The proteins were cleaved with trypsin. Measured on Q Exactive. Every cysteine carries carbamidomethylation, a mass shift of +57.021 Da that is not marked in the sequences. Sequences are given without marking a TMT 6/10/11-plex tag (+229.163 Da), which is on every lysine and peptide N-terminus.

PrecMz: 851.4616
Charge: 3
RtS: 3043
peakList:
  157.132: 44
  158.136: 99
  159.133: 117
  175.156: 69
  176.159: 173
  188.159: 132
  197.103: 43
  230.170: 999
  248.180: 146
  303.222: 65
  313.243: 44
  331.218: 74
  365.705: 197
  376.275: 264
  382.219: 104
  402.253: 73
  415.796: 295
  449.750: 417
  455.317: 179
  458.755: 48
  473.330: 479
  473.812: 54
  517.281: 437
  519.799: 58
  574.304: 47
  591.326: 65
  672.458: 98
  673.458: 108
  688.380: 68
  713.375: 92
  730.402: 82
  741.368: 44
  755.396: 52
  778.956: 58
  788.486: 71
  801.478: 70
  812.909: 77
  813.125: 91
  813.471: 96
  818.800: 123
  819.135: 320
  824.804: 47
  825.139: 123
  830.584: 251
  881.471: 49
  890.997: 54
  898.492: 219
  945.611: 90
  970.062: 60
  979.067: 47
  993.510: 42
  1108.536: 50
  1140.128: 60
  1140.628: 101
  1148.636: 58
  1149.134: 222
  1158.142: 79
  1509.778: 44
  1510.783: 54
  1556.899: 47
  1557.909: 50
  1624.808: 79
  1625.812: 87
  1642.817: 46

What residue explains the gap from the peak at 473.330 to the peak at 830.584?
Gap: 357.254 | Match: lysine (K) with a TMT 6/10/11-plex tag | Residue mass: 357.258

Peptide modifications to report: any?
Yes, it has phosphorylation on S7.

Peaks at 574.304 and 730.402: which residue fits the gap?
Spacing 156.098 -> arginine (R), residue mass 156.101.

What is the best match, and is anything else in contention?
TADGRVS(ph)PAGGTLDDKPK
Reliability: 99%
Alternative assignments: none

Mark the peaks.
cleaved tag = 230.17, a1+ = 303.22, b1+ = 331.22, b5++ = 365.71, y1+ = 376.28, b2+ = 402.25, y3++ = 415.80, b7-H3PO4++ = 449.75, y2-H2O+ = 455.32, y2+ = 473.33, b3+ = 517.28, b4+ = 574.30, b5-NH3+ = 713.38, b5+ = 730.40, b14-H3PO4++ = 755.40, y11++ = 778.96, b15-H3PO4++ = 812.91, y12-H3PO4++ = 813.47, precursor-H3PO4+++ = 818.80, precursor-H3PO4+++ M+1 = 819.14, y3+ = 830.58, b7-H3PO4+ = 898.49, y4+ = 945.61, b14-H3PO4+ = 1509.78, b14-H3PO4+ M+1 = 1510.78, y11+ = 1556.90, y11+ M+1 = 1557.91, b15-H3PO4+ = 1624.81, b15-H3PO4+ M+1 = 1625.81